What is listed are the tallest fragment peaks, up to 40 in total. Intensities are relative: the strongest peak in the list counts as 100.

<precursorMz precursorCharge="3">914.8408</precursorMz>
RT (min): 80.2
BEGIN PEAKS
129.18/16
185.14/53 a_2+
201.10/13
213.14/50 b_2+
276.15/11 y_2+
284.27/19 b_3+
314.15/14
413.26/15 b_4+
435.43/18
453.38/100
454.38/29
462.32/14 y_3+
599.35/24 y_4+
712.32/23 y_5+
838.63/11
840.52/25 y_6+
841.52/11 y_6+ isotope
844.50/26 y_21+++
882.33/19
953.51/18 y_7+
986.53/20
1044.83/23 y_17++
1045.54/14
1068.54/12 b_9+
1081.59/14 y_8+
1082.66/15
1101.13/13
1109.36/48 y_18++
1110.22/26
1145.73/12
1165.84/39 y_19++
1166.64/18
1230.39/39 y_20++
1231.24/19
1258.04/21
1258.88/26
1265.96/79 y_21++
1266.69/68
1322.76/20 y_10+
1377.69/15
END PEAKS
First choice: VLAELEQERPGVVLQQLQLHWTR
Posterior probability: 0.99
Modified residues: none; Molecular formula: C123H200N36O35; Precursor error: +1.1 ppm; Share of listed intensity explained: 54%; Bonds covered: 14 of 22; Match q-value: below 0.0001; From protein: Puratrophin-1 (PLEKHG4, Q58EX7); Residues: 575-597; Neutral mass: 2741.501 Da; Order not shown by the fragments: V1-L2, Q7-R9, P10-V13, L14-Q15, T22-R23

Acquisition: In terms of species, the sample is from Homo sapiens. Sample details: strain: HEK; material: cell lysate; extract: GFP-Trap immunoprecipitation, on-bead trypsin/LysC digest; time: 2 days after transfection. The peptides come from proteins digested with trypsin. Instrument: Orbitrap Fusion, HCD. Fragments were measured at unit resolution, so match them within 0.5 m/z.